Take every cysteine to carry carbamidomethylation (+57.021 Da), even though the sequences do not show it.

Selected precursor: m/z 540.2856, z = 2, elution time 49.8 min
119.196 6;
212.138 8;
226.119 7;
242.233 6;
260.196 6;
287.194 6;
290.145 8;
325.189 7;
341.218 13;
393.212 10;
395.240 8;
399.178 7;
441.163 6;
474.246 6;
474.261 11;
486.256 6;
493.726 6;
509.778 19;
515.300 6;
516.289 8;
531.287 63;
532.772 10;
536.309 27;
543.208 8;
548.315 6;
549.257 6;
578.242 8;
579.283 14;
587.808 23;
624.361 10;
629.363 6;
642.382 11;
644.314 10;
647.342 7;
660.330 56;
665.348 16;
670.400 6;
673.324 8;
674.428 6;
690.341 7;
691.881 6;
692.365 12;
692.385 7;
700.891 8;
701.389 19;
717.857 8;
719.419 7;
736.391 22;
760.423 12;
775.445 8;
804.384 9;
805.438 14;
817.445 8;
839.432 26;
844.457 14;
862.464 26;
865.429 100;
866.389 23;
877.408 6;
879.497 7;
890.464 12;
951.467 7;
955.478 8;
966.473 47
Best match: LTEAEEFLK
Conf.: high
Not ruled out: nothing close
Modified residues: none | Chemical formula: C49H78N10O17 | Precursor mass error: +1.9 ppm | Intensity explained: 25% | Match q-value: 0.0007 | Measured neutral mass: 1078.557 Da | Residues the ladder does not order: E6-F7, L8-K9
Explained peaks: {"y2": 260.196, "y4": 536.309, "y5-H2O": 647.342, "y5": 665.348, "y6": 736.391, "y7": 865.429, "y8": 966.473}

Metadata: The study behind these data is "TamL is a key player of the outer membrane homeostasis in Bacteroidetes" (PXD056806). Species: Flavobacterium johnsoniae. Sample details: medium: CYE medium. The digesting enzyme was trypsin. Analysis was carried out on timsTOF Pro.